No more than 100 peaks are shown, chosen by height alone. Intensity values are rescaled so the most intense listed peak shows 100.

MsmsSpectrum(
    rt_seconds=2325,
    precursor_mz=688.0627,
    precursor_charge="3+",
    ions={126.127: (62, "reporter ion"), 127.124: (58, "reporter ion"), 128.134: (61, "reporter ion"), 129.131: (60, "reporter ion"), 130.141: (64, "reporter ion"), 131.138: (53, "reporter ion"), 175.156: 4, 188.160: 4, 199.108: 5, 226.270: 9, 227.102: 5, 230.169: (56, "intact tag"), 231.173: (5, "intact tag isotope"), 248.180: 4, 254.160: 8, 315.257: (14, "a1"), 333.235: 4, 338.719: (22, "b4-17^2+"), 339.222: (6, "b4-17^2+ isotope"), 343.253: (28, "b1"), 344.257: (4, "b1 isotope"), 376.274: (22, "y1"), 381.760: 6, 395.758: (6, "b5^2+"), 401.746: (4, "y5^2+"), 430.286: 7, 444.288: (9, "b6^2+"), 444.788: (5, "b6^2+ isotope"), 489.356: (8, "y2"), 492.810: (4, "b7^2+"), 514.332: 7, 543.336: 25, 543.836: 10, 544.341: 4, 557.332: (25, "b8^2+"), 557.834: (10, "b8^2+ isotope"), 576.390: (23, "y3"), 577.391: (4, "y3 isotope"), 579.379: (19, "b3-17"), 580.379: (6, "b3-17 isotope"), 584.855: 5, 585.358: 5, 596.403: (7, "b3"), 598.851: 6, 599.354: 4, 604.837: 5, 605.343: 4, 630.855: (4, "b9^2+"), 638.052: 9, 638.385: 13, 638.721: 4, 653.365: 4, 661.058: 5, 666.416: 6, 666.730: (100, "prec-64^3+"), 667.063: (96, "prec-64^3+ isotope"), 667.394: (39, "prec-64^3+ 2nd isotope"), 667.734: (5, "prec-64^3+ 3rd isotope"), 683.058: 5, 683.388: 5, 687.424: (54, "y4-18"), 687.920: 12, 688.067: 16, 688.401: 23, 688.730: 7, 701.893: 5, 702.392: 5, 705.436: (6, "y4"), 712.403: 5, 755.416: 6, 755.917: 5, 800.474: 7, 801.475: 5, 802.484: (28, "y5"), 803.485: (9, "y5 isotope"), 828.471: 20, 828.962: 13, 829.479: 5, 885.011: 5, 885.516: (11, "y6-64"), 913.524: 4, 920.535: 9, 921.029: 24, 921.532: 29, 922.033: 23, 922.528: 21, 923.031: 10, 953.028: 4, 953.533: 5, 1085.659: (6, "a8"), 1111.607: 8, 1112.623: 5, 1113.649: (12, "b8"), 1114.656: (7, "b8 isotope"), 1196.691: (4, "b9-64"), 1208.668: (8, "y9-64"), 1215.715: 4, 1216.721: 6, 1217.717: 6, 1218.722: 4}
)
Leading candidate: (tmt)-LPRPPPPEM(ox)PESLK(tmt) (99%)
Modified residues: a TMT 6/10/11-plex tag on the N-terminus, oxidation on M9 and a TMT 6/10/11-plex tag on K14
Calculated mass: 2061.1698 Da
Matched intensity: 68%
From protein: Solute carrier family 25 member 3 (SLC25A3, Q00325)
Location: 342-355
Species: Homo sapiens
Observed mass: 2061.166 Da

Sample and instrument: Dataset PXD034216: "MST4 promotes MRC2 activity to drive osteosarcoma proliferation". Derived from Homo sapiens. Experimental condition: strain: SaOS-2; material: osteosarcoma cells; tmt mix: MST4 overexpression and empty vector control, three replicates each. Digest: trypsin. These are HCD spectra acquired on Orbitrap Fusion.